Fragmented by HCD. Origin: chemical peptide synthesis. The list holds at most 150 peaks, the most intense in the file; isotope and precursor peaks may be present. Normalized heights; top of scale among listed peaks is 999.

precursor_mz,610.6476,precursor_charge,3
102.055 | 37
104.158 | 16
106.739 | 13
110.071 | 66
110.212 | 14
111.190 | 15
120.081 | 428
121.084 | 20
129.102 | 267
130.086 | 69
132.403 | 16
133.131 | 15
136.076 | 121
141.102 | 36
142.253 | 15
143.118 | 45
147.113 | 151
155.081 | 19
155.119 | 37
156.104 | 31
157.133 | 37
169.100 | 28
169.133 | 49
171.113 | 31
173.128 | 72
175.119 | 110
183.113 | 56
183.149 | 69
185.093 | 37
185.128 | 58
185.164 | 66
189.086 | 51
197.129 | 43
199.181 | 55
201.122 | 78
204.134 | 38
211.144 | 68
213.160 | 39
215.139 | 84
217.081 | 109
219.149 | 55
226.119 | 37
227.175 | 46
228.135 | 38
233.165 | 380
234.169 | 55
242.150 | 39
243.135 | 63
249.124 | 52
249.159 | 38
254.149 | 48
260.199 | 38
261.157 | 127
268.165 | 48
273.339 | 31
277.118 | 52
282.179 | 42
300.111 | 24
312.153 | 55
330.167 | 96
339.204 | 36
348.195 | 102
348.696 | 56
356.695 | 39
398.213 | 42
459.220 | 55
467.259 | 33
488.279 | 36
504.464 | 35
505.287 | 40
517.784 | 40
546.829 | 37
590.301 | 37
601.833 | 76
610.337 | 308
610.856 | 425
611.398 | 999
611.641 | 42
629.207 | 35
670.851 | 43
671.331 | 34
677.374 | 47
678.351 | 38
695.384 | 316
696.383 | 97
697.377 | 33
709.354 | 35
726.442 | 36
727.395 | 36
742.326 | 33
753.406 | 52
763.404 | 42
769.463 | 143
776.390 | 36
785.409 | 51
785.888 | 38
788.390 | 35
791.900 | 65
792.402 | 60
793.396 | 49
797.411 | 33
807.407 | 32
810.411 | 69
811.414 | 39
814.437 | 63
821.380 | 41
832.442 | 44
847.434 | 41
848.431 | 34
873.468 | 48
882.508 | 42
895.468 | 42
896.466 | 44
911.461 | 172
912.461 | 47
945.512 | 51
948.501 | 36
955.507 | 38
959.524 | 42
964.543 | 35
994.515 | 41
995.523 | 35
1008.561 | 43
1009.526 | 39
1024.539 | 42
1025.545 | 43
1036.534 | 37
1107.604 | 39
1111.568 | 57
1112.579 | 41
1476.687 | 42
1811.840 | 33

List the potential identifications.
LFSELESLTDPSLNHK
Reliability: firm, 99%

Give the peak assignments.
- 147.113: y1+
- 398.213: y3+
- 695.384: y6+
- 810.411: y7+
- 911.461: y8+
- 1024.539: y9+
- 1111.568: y10+
- 261.157: b2+
- 348.195: b3+
- 129.102: y1-H2O+
- 130.086: y1-NH3+
- 677.374: y6-H2O+
- 678.351: y6-NH3+
- 776.390: y14-H2O++
- 459.220: b4-H2O+
- 788.390: b7-H2O+
- 233.165: a2+
- 312.153: int. SEL-H2O
- 330.167: int. SEL
- 102.055: Imm-E
- 110.071: Imm-H
- 120.081: Imm-F
- 121.084: Imm-F iso1
- 234.169: a2+ iso1
- 696.383: y6+ iso1
- 811.414: y7+ iso1
- 912.461: y8+ iso1
- 1025.545: y9+ iso1
- 1112.579: y10+ iso1